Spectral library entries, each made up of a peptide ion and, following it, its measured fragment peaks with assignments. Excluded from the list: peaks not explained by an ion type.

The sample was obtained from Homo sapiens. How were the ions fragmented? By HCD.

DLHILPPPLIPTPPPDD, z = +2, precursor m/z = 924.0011
110.072	27 [H immonium]
195.113	23 [internal-PP]
213.087	35 [internal-PD]
346.125	80 [y3]
348.167	19 [b3-H2O]
366.177	55 [b3]
405.248	33 [internal-LPPP]
407.193	45 [internal-PPPD]
443.177	215 [y4]
479.262	116 [b4]
518.335	124 [internal-PPPLI]
522.219	20 [y5-H2O]
540.230	999 [y5]
592.345	156 [b5]
641.281	14 [y6]
689.397	23 [b6]
738.331	134 [y7]
851.409	29 [y8]
996.591	17 [b9]
1109.673	112 [b10]
1237.652	14 [y12-H2O]
1255.659	49 [y12]
1289.757	38 [b12-H2O]
1307.774	85 [b12]
Est. probability: 0.99

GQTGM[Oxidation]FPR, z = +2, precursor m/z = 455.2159
120.081	62 [F immonium]
169.061	281 [b2-NH3]
175.120	100 [y1]
186.088	414 [b2]
251.643	44 [y4-CH4SO 2+]
255.146	54 [y2-NH3]
270.108	38 [b3-NH3]
272.173	363 [y2]
283.643	25 [y4 2+]
287.136	74 [b3]
353.672	98 [y6-H2O 2+]
362.680	77 [y6 2+]
417.703	57 [y7-H2O 2+]
419.242	415 [y3]
446.212	368 [p-H2O 2+]
502.278	85 [y4-CH4SO]
559.301	172 [y5-CH4SO]
566.276	175 [y4]
623.298	507 [y5]
660.348	258 [y6-CH4SO]
706.335	51 [y6-H2O]
724.347	999 [y6]
909.432	22 [p]
Est. probability: 0.99

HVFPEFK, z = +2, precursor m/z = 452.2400
110.072	510 [H immonium]
120.081	999 [F immonium]
129.103	714 [y1-H2O]
130.087	230 [y1-NH3]
147.113	665 [y1]
237.136	84 [b2]
294.183	913 [y2]
374.172	179 [internal-FPE]
520.283	782 [y4]
667.345	658 [y5]
766.416	212 [y6]
Est. probability: 0.98

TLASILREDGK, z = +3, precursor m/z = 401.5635
186.124	47 [y2-H2O]
187.109	41 [y2-NH3]
187.144	999 [a2]
201.123	295 [internal-SI]
204.134	374 [y2]
215.139	137 [b2]
319.160	46 [y3]
415.740	57 [y7 2+]
459.257	219 [y8 2+]
470.309	244 [internal-SILR]
485.772	67 [y9-H2O 2+]
486.267	55 [y9-NH3 2+]
494.775	661 [y9 2+]
551.316	72 [y10 2+]
604.303	88 [y5]
699.387	75 [y6-H2O]
700.370	47 [y6-NH3]
717.390	252 [y6]
830.469	123 [y7]
917.509	114 [y8]
Est. probability: 0.99